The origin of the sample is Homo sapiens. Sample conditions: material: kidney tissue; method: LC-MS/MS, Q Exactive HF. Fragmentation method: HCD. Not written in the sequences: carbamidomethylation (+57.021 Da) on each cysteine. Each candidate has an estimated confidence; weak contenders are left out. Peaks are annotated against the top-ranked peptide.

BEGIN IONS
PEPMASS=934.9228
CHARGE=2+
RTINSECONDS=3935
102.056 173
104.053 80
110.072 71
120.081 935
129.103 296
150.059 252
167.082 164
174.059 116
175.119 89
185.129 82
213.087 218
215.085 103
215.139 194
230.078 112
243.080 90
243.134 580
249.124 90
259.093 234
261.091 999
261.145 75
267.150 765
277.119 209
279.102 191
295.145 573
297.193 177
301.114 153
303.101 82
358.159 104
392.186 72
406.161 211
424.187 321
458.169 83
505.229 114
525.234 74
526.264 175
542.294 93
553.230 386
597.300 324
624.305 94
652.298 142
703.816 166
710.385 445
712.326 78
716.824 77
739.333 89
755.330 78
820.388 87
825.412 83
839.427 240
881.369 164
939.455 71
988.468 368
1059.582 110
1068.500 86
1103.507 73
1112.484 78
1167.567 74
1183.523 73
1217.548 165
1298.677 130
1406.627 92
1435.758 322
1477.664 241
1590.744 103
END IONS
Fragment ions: [(102.06, "immonium E"), (104.05, "immonium M"), (120.08, "immonium F"), (150.06, "y1"), (185.13, "internal AL"), (213.09, "internal DP"), (215.14, "internal LE-CO"), (230.08, "internal ND"), (243.13, "internal LE"), (249.12, "internal FE-CO"), (259.09, "internal EE"), (261.09, "y2-H2O"), (267.15, "a2"), (277.12, "internal FE"), (279.10, "y2"), (295.15, "b2"), (297.19, "internal PAK"), (301.11, "internal NDA"), (358.16, "internal EEV"), (392.19, "y3"), (406.16, "internal FEE"), (424.19, "b3"), (505.23, "internal FEEV"), (525.23, "a4"), (526.26, "internal PAKND"), (553.23, "b4"), (597.30, "internal PAKNDA"), (624.31, "a5"), (652.30, "b5"), (703.82, "b12 2+"), (739.33, "b13 2+"), (820.39, "y7"), (881.37, "b7"), (1103.51, "y10"), (1217.55, "y11"), (1406.63, "b12"), (1477.66, "b13"), (1590.74, "b14")]
Candidate: FFEEVNDPAKNDALEM, probability 0.99
Source protein: Very long-chain specific acyl-CoA dehydrogenase, mitochondrial (ACADVL, P49748)
Species: Homo sapiens
Observed mass: 1867.831 Da
Residues whose order the peaks leave open: P8-A9, K10-D12